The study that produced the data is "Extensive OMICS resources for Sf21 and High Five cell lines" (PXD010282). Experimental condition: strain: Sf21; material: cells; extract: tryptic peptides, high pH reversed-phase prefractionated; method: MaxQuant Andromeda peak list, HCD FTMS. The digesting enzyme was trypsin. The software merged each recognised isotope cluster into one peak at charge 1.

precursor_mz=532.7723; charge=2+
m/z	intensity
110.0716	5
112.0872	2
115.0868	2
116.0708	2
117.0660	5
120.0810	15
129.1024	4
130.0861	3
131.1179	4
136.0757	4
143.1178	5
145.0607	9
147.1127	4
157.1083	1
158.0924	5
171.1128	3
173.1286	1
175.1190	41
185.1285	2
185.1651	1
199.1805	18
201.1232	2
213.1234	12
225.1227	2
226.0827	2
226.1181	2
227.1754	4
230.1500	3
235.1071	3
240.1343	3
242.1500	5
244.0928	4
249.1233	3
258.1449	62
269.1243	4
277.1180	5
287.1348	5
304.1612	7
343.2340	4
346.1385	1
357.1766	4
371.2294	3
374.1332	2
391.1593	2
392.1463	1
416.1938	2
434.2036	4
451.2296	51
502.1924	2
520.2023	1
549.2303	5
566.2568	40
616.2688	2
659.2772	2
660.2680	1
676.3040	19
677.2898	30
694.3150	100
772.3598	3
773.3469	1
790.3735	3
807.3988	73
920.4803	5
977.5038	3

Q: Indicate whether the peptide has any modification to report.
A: Modifications to report: none.

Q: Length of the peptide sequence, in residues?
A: The peptide is 9 residues long.

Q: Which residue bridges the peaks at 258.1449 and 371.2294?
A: The spacing comes out at 113.0845. That corresponds to leucine or isoleucine (L/I), residue mass 113.0841.

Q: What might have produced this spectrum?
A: SGLIQDFER
Probability correct: 0.99

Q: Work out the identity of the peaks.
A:
112.0872 imm. R-NH3
117.0660 a2
120.0810 imm. F
143.1178 internal GL-CO
145.0607 b2
157.1083 y1-H2O
158.0924 y1-NH3
171.1128 internal GL
175.1190 y1
199.1805 internal LI-CO
227.1754 internal LI
230.1500 a3
240.1343 b3-H2O
242.1500 internal IQ
244.0928 internal QD
249.1233 internal FE-CO
258.1449 b3
277.1180 internal FE
287.1348 y2-NH3
304.1612 y2
343.2340 a4
357.1766 internal IQD
371.2294 b4
374.1332 internal DFE-H2O
391.1593 internal QDF
392.1463 internal DFE
434.2036 y3-NH3
451.2296 y3
520.2023 internal QDFE
549.2303 y4-NH3
566.2568 y4
676.3040 y5-H2O
677.2898 y5-NH3
694.3150 y5
790.3735 y6-NH3
807.3988 y6
920.4803 y7
977.5038 y8

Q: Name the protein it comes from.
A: Mediator of DNA damage checkpoint protein 1 (LOC118266838, A0A9R0E560, Spodoptera frugiperda), residues 674 to 682; it is shared, with other genes numbering 2.

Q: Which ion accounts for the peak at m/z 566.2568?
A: At m/z 566.2568: y4, corresponding to the last 4 residues (DFER), charge 1+.